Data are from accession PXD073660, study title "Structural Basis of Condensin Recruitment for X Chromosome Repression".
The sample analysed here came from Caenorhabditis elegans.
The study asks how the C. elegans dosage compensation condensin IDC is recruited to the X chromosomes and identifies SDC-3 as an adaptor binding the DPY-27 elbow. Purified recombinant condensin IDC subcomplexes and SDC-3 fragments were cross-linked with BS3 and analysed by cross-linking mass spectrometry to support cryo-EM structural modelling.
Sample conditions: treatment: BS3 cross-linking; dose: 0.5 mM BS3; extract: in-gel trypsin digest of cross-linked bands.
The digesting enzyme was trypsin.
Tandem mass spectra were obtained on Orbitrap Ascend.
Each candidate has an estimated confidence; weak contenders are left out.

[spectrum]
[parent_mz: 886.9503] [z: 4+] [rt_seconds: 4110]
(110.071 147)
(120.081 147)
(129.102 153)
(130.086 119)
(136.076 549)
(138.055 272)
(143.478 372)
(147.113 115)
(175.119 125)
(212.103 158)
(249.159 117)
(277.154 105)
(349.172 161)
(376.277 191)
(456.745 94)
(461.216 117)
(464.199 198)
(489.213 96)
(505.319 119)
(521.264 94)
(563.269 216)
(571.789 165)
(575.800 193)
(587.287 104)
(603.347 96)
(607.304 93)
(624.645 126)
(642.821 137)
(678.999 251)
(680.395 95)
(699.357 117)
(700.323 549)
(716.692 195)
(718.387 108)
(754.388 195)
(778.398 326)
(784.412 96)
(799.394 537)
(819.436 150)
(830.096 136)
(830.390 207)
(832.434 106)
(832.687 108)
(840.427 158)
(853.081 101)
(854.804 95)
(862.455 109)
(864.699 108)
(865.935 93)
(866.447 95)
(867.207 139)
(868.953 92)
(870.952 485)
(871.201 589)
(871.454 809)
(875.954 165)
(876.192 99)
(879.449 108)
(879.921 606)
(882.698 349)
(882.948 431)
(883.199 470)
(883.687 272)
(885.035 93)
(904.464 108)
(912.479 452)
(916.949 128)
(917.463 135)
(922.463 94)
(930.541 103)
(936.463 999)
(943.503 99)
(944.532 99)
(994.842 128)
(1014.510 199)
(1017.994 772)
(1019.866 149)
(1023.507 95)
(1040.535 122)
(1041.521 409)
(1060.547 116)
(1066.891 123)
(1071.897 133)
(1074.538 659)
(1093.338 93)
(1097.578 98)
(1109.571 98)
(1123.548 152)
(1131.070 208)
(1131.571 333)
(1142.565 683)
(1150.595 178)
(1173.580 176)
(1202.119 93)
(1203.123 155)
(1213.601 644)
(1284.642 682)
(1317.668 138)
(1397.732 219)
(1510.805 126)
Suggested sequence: AM[Oxidation]NGVTEKDRPSVEEVIYLLAATELVHVDSDK [almost certain]
Modifications: oxidation on M2
Chemical formula: C153H250N40O54S
Backbone bonds with an ion: 18 of 31
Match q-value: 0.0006
Neutral mass: 3543.772 Da
Order taken from the database: A1-M2, N3-V5, T6-E15, S30-D31
Peak annotations:
ion	m/z
imm(H)	110.07
y1-H2O	129.10
y1-NH3	130.09
imm(Y)	136.08
y1	147.11
int IY-CO	249.16
int IY	277.15
y3	349.17
y8++	456.75
a5	461.22
y4	464.20
b5	489.21
y9++	521.26
y5	563.27
y10++	571.79
y11++	607.30
b17+++	624.65
y12++	642.82
b18+++	679.00
y6	700.32
b19+++	716.69
b20+++	754.39
y7	799.39
b15++	830.39
y30++++	832.43
y30++++ M+1	832.69
prec-CH4SO++++	870.95
prec-CH4SO++++ M+1	871.20
prec-CH4SO++++ M+2	871.45
b16++	879.92
prec-NH3++++	882.70
prec-NH3++++ M+1	882.95
prec-NH3++++ M+2	883.20
y8	912.48
b17++	936.46
b27+++	994.84
b18++	1017.99
y9-H2O	1023.51
y9	1041.52
b19++	1074.54
y30+++	1109.57
b20++	1131.07
b20++ M+1	1131.57
y10	1142.57
b22++	1202.12
y11	1213.60
y12	1284.64
y13	1397.73
y14	1510.81